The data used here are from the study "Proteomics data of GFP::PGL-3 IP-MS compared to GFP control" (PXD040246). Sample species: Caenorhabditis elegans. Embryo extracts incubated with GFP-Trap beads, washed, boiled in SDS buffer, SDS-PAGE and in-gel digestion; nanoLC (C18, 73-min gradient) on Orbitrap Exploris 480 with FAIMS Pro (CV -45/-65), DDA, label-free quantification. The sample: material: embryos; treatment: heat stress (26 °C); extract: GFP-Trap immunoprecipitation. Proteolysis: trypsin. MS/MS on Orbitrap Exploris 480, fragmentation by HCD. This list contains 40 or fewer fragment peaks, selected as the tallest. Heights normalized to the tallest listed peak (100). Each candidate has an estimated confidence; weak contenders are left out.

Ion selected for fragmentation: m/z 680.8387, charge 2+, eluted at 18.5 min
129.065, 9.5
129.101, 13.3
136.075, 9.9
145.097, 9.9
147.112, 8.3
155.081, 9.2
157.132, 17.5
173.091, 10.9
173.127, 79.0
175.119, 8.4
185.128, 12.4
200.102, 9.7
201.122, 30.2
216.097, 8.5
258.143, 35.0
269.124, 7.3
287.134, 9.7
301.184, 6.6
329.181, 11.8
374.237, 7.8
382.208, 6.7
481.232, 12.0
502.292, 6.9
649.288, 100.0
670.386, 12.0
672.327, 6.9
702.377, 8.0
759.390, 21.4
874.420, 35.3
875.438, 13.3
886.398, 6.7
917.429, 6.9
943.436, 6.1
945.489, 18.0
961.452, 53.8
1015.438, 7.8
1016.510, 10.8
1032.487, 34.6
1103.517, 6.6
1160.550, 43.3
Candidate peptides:
  SIGAASDGAEQNLK	very high, 99%
Theoretical neutral mass: 1359.6630 Da
Mass error: -0.1 ppm
Backbone bonds with an ion: 10 of 13
Protein match: Proteasome subunit alpha type-5 (pas-5, Q95008)
Observed mass: 1359.663 Da
What each peak is:
| m/z | ion |
|---|---|
| 173.127 | a2 |
| 961.452 | y9 |
| 1160.550 | y12 |
| 874.420 | y8 |
| 258.143 | b3 |
| 1032.487 | y10 |
| 201.122 | b2 |
| 759.390 | y7 |
| 129.101 | y1-H2O |
| 481.232 | y9++ |
| 329.181 | b4 |
| 200.102 | int(GAA) |
| 287.134 | int(GAAS) |
| 129.065 | int(GA) |
| 147.112 | y1 |
| 702.377 | y6 |
| 374.237 | y3 |
| 502.292 | y4 |
| 672.327 | precursor-NH3++ |
| 382.208 | b5-H2O |
| 301.184 | a4 |
| 1103.517 | y11 |
| 943.436 | y9-H2O |